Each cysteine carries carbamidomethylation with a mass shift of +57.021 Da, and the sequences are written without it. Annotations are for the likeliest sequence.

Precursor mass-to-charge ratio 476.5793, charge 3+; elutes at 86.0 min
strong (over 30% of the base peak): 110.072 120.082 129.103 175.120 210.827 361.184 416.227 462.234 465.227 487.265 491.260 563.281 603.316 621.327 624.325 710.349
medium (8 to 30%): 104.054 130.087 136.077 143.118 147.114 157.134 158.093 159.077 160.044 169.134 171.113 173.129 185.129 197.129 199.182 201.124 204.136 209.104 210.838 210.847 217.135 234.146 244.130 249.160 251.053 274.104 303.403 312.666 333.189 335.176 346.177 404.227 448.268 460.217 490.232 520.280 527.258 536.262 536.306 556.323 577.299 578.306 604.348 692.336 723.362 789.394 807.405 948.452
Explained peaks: y1 +R = 175.120, y3 +GE = 361.184, y4 +T = 462.234, y5 +T = 563.281, y6 +F = 710.349, y7 +P = 807.405, b2 +KD = 244.130, b4 +YI = 520.280, b5 +T = 621.327, y1-NH3 = 158.093, y6-H2O = 692.336, y7-H2O = 789.394, b5-H2O = 603.316, int TPF = 346.177, immonium F = 120.082, immonium Y = 136.077
Top candidate: KDYITPFTTGER - 0.99
Calculated monoisotopic mass: 1426.7092 Da; Precursor mass error: +4.8 ppm; Explained intensity: 32%; From protein: Short-chain specific acyl-CoA dehydrogenase, mitochondrial (Arc42, Q9VDT1); Protein's organism: Drosophila melanogaster; Observed mass: 1426.716 Da
Probably mixed in: VNAGHVPGTDVGPVISAASR [z=4] - y3 = 333.189, y4 = 404.227, y5 = 491.260, b6 = 578.306, y6 = 604.348, b10 = 948.452

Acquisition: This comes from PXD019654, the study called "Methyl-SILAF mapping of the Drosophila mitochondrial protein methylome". Sample source (organism): Drosophila melanogaster. Proteins were digested with trypsin. Which fragmentation method? HCD.